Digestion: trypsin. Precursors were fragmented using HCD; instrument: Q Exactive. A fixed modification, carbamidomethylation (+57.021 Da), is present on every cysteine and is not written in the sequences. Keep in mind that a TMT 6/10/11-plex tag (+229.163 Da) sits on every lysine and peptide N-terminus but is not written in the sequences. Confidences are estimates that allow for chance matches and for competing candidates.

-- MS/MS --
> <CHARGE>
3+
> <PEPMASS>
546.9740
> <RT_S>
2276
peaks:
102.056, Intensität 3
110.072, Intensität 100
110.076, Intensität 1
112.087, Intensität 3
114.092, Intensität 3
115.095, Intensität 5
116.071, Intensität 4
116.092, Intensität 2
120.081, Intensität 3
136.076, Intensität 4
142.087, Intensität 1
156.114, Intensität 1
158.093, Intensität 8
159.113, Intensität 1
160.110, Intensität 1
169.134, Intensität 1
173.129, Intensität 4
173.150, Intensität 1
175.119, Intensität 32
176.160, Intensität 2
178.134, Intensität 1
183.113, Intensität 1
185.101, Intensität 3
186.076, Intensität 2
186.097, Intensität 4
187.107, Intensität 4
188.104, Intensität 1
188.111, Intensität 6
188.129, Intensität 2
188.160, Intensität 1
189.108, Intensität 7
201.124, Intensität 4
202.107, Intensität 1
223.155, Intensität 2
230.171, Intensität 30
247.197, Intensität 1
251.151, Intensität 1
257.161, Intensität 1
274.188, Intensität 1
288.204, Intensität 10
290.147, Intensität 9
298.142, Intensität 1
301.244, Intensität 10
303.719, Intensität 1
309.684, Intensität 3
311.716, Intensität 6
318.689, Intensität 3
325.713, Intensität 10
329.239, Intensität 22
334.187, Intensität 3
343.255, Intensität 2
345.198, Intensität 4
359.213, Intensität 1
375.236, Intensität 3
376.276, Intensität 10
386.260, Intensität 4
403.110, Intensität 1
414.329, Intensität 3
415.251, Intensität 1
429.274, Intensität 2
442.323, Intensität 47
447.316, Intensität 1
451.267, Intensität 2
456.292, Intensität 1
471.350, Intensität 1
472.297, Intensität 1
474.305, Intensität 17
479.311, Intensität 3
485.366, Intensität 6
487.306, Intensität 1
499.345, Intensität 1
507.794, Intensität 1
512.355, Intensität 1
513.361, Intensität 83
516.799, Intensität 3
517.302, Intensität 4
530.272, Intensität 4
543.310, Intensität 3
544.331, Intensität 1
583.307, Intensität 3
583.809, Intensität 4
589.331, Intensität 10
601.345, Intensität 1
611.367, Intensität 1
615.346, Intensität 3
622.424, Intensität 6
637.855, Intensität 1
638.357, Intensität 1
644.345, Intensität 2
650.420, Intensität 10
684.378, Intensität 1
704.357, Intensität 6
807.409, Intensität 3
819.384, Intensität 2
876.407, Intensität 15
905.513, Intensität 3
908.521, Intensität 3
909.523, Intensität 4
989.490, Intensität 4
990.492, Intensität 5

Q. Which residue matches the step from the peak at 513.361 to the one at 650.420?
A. The difference is 137.059, which corresponds to histidine (H), residue mass 137.059.

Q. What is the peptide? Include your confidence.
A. VLAHIGDDDVTVR (almost certain)

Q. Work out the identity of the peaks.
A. 175.119 y1, 274.188 y2, 375.236 y3, 474.305 y4, 589.331 y5, 704.357 y6, 819.384 y7, 876.407 y8, 989.490 y9, 329.239 b1, 442.323 b2, 513.361 b3, 650.420 b4, 325.713 b4++, 583.307 b9++, 158.093 y1-NH3, 257.161 y2-NH3, 456.292 y4-H2O, 301.244 a1, 414.329 a2, 485.366 a3, 622.424 a4, 173.129 internal-VT-CO, 183.113 internal-VT-H2O, 201.124 internal-VT, 223.155 internal-HI-CO, 251.151 internal-HI, 403.110 internal-GDDD, 110.072 H immonium, 112.087 R-NH3 immonium, 230.171 cleaved tag, 583.809 b9++ M+1, 990.492 y9 M+1

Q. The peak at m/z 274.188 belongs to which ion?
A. mz=274.188; ion=y2; description=the last 2 residues (VR), charge 1+